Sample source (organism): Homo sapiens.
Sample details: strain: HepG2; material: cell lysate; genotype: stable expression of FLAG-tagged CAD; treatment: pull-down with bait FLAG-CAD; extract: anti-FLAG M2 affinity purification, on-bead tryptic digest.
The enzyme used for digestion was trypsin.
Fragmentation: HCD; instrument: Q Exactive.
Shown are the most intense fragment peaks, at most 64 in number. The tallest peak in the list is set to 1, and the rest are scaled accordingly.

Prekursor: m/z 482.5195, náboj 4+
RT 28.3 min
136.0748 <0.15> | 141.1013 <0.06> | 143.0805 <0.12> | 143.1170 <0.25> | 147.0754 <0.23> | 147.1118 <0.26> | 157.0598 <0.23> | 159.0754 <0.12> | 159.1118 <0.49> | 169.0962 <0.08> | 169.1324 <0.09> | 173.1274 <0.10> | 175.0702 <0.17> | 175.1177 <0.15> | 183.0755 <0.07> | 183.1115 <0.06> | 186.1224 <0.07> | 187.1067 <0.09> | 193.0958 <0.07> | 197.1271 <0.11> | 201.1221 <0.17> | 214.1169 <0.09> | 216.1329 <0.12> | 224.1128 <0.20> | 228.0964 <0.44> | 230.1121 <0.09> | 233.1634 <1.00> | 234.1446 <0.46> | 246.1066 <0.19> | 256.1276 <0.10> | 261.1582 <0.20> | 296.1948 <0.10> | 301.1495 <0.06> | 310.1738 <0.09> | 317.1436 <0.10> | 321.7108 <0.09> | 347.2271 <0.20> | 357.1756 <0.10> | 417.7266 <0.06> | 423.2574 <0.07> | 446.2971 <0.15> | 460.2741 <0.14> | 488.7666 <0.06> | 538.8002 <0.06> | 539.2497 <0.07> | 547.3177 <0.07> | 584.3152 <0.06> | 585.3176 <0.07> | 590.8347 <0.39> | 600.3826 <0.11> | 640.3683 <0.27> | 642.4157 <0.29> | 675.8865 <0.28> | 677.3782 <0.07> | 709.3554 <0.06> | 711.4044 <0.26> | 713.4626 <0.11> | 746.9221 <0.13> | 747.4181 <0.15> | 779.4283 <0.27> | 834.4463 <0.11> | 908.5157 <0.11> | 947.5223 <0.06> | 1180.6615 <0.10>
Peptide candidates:
* FLSSAAAVSKEH[Carbamidomethyl]PVVISK (50%)
* FLSSAAAVSK[Carbamidomethyl]EHPVVISK (25%)
* FLSSAAAVSKE[Carbamidomethyl]HPVVISK (15%)
These differ only in where the modification sits.
Taxon: Homo sapiens; Neutral mass: 1926.049 Da
Peaks accounted for (top candidate):
143.0805 → int. AA
147.0754 → int. SS-CO
147.1118 → y1
157.0598 → int. SS-H2O
159.0754 → int. SA
159.1118 → int. VS-CO
169.0962 → int. VS-H2O
169.1324 → int. PV-CO
173.1274 → int. LS-CO
175.0702 → int. SS
183.1115 → int. LS-H2O
187.1067 → int. VS
197.1271 → int. PV
201.1221 → int. LS
214.1169 → int. AAA
216.1329 → y2-H2O
228.0964 → int. SSA-H2O
230.1121 → int. SAA
233.1634 → a2
234.1446 → y2
246.1066 → int. SSA
261.1582 → b2
296.1948 → int. PVV
301.1495 → int. SAAA
317.1436 → int. SSAA
321.7108 → y6++
347.2271 → y3
446.2971 → y4
538.8002 → y9-NH3++
547.3177 → y9++
590.8347 → y10++
640.3683 → y11++
642.4157 → y6
675.8865 → y12++
711.4044 → y13++
746.9221 → y14++
747.4181 → y14++ isotope
947.5223 → y8-H2O
1180.6615 → y10